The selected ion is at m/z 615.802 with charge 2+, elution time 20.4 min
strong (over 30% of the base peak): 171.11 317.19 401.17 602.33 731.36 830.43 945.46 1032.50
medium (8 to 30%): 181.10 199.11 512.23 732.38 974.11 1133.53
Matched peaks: 830.43 (y6) | 945.46 (y7) | 199.11 (b2) | 401.17 (b4) | 181.10 (b2-H2O) | 171.11 (a2)
Assignment: TPSDYRHQLN
Probability correct: 0.90
Competing matches: nothing close
Molecular formula: C52H79N17O18
Theoretical neutral mass: 1229.5789 Da
Matched intensity: 44%
Bond coverage: 3 of 9
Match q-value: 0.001
Measured neutral mass: 1229.589 Da

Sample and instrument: Cleaved with trypsin. Which fragmentation method? HCD.